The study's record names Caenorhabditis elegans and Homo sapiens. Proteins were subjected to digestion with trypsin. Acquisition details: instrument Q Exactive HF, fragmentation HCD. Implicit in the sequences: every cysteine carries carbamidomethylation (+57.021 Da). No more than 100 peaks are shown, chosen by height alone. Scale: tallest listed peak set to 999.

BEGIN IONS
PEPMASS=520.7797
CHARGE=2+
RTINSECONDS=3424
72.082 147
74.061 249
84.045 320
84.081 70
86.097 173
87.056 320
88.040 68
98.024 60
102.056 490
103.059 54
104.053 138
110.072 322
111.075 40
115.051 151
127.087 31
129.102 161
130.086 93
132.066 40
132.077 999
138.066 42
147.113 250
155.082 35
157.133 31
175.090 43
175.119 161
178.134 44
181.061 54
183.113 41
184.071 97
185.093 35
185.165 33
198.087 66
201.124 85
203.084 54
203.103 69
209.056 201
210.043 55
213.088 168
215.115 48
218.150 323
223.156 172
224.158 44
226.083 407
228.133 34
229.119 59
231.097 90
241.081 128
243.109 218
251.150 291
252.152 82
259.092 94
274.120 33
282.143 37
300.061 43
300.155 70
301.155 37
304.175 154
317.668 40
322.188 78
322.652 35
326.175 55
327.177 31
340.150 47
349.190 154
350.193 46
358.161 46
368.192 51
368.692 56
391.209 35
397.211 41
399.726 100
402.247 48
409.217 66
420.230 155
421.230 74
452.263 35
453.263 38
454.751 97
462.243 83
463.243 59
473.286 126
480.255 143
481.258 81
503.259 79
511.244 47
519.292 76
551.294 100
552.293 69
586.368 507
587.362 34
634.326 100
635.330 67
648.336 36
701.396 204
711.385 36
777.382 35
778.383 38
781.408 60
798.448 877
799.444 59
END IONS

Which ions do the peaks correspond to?
175.119	y1 +R
402.247	y3 +NI
473.286	y4 +A
586.368	y5 +L
701.396	y6 +D
798.448	y7 +P
399.726	y7 2+
243.109	b2 +NQ
454.751	y8-H2O 2+
226.083	b2-NH3
87.056	a1
215.115	a2
300.155	DLA internal
397.211	PDLA internal
84.045	immonium Q-NH3
86.097	immonium L/I
88.040	immonium D

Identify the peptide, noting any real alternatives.
  NQPDLANIR (prob. 0.99)
Another precursor seems to contribute: HLASAATEEEVAMAK/3 at m/z 519.93, with y1 147.113, y2 218.150, b2 251.150, b3 322.188, y3 349.190, b4 409.217, y4 420.230, b5 480.255, b6 551.294, y6 648.336, y7 777.382